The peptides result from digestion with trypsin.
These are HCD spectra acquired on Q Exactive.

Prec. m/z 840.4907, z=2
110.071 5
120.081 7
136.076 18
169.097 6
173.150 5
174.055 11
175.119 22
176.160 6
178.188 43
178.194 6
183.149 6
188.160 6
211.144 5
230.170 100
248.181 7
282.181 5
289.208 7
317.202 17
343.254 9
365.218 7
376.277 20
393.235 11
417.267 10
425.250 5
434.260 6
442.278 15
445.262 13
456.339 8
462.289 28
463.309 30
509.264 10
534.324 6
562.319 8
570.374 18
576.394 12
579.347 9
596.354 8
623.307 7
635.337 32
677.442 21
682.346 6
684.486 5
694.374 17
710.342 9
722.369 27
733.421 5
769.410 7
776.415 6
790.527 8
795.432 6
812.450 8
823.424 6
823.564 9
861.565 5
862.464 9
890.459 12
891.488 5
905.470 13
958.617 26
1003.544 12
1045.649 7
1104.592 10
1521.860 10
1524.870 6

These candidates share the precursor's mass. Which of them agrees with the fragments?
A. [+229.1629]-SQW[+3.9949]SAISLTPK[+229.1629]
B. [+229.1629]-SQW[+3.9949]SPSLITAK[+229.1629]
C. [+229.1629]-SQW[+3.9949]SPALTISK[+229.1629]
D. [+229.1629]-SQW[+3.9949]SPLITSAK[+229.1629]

Choice C, [+229.1629]-SQW[+3.9949]SPALTISK[+229.1629]. For the b and y ions, the match counts are 7 for A, 8 for B, 15 for C and 8 for D.

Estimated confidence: highly likely, 90%
Assigned peaks: 376.277 -> y1 | 463.309 -> y2 | 576.394 -> y3 | 677.442 -> y4 | 790.527 -> y5 | 861.565 -> y6 | 958.617 -> y7 | 1045.649 -> y8 | 317.202 -> b1 | 445.262 -> b2 | 635.337 -> b3 | 722.369 -> b4 | 890.459 -> b6 | 1003.544 -> b7 | 1104.592 -> b8 | 289.208 -> a1 | 417.267 -> a2 | 694.374 -> a4 | 862.464 -> a6 | 282.181 -> internal-PAL | 230.170 -> cleaved tag